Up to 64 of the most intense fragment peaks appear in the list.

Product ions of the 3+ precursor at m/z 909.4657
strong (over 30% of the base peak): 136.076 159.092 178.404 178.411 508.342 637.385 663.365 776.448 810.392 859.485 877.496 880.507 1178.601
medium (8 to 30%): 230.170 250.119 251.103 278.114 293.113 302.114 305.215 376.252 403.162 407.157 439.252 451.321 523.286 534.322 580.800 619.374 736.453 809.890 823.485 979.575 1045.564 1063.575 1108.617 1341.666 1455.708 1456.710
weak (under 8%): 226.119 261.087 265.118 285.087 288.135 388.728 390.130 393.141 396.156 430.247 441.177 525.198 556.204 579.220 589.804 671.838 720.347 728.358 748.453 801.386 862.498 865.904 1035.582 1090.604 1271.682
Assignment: (tmtpro)-AGTELTWDYNYEVGSVEGK(tmtpro)
Estimated probability: 99%
PTMs: a TMTpro tag on the N-terminus and a TMTpro tag on K19
Molecular formula: C110[13C]14H186N24[15N]4O40
Share of listed intensity explained: 78%
Source protein: Histone-lysine N-methyltransferase SETDB1 (SETDB1, Q15047)
Location: 1257-1275
Protein's organism: Homo sapiens
Observed mass: 2725.375 Da
Matched peaks: {"136.076": "immonium Y", "159.092": "immonium W", "250.119": "internal YN-CO", "265.118": "internal YE-CO", "278.114": "internal YN", "288.135": "internal TW", "293.113": "internal YE", "302.114": "internal WD", "305.215": "cleaved tag", "376.252": "b_1+", "393.141": "internal DYN", "403.162": "internal TWD", "407.157": "internal NYE", "441.177": "internal YNY", "451.321": "y_1+", "508.342": "y_2+", "534.322": "b_3+", "556.204": "internal DYNY", "579.220": "internal WDYN", "619.374": "y_3-H2O+", "637.385": "y_3+", "663.365": "b_4+", "736.453": "y_4+", "748.453": "a_5+", "776.448": "b_5+", "823.485": "y_5+", "859.485": "b_6-H2O+", "862.498": "y_6-H2O+", "877.496": "b_6+", "880.507": "y_6+", "979.575": "y_7+", "1035.582": "a_7+", "1045.564": "b_7-H2O+", "1063.575": "b_7+", "1090.604": "y_8-H2O+", "1108.617": "y_8+", "1178.601": "b_8+", "1271.682": "y_9+", "1341.666": "b_9+", "1455.708": "b_10+", "1456.710": "b_10+ isotope"}

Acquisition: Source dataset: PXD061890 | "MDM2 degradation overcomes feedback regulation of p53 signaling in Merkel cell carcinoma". Derived from Homo sapiens. Proteins were cut into peptides with trypsin. The measurements used Orbitrap Fusion Lumos as the mass spectrometer and HCD for fragmentation.